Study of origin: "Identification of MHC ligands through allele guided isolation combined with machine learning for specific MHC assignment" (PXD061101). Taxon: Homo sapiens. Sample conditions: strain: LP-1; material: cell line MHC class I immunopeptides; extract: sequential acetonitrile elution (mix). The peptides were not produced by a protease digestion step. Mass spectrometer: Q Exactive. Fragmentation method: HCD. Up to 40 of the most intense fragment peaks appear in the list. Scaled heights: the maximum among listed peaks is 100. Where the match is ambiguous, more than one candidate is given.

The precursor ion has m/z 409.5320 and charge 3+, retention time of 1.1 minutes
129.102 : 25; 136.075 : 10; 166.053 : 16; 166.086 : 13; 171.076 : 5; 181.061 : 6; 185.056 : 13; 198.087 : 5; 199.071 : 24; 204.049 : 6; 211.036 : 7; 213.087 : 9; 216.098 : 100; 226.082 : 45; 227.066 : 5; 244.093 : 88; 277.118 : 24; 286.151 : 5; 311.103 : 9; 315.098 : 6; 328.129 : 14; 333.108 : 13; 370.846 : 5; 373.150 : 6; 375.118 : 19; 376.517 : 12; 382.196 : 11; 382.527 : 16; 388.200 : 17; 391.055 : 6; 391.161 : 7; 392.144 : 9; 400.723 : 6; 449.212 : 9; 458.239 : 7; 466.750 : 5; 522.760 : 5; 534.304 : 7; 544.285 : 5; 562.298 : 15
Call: ERYLKQNEM[+15.9949], 90%
Mods: oxidation on M9; Theoretical neutral mass: 1225.5761 Da; Precursor error: -1.6 ppm; Explained intensity: 18%; Bonds covered: 5 of 8; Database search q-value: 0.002; From protein: Methylcytosine dioxygenase TET2 (TET2, Q6N021); Location: 368-376
Fragment assignments:
129.102 : 25 "?"; 136.075 : 10 "imm(Y)"; 166.053 : 16 "y1"; 166.086 : 13 "?"; 171.076 : 5 "?"; 181.061 : 6 "?"; 185.056 : 13 "?"; 198.087 : 5 "?"; 199.071 : 24 "?"; 204.049 : 6 "?"; 211.036 : 7 "?"; 213.087 : 9 "?"; 216.098 : 100 "?"; 226.082 : 45 "?"; 227.066 : 5 "?"; 244.093 : 88 "?"; 277.118 : 24 "?"; 286.151 : 5 "b2"; 311.103 : 9 "?"; 315.098 : 6 "?"; 328.129 : 14 "?"; 333.108 : 13 "?"; 370.846 : 5 "?"; 373.150 : 6 "?"; 375.118 : 19 "?"; 376.517 : 12 "?"; 382.196 : 11 "?"; 382.527 : 16 "?"; 388.200 : 17 "precursor-CH4SO³⁺"; 391.055 : 6 "?"; 391.161 : 7 "?"; 392.144 : 9 "?"; 400.723 : 6 "b6-H2O²⁺"; 449.212 : 9 "b3"; 458.239 : 7 "b7-NH3²⁺"; 466.750 : 5 "b7²⁺"; 522.760 : 5 "b8-NH3²⁺"; 534.304 : 7 "a4"; 544.285 : 5 "b4-H2O"; 562.298 : 15 "b4"